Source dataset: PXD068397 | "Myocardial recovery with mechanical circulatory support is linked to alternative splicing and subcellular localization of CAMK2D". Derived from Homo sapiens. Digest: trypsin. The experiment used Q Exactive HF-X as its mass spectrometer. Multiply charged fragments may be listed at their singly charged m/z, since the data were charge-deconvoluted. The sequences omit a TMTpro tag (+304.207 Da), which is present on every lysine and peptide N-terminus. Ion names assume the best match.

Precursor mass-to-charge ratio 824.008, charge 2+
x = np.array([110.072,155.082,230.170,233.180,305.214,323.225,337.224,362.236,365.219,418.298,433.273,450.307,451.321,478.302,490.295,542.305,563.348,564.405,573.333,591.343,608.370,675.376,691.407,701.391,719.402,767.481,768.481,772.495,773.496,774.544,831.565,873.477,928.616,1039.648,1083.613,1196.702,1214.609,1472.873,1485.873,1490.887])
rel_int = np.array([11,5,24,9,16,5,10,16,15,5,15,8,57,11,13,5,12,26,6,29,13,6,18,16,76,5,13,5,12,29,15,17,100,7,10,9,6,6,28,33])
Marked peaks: 451.321 [y1 +K], 564.405 [y2 +L], 774.544 [y4 +PL], 831.565 [y5 +G], 928.616 [y6 +P], 362.236 [b1 +G], 433.273 [b2 +A], 490.295 [b3 +G], 591.343 [b4 +T], 719.402 [b5 +Q], 873.477 [b7 +PG], 1083.613 [b9 +PL], 1196.702 [b10 +L], 1039.648 [y7-NH3], 573.333 [b4-H2O], 701.391 [b5-H2O], 563.348 [a4], 691.407 [a5], 155.082 [internal-PG], 365.219 [internal-PGPL], 478.302 [internal-PGPLL], 305.214 [tag ion]
Possible peptides:
1. GAGTQPGPLLK (99%)
Modified residues: only the fixed ones | Chemical formula: C62[13C]14H129N15[15N]4O20 | Calculated mass: 1646.0012 Da | Share of listed intensity explained: 72% | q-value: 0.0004 | Protein match: Inter-alpha-trypsin inhibitor heavy chain H5 (ITIH5, Q86UX2) | Position in protein: 654-664 | Organism: Homo sapiens | Order not fixed by the main ion series: P8-L9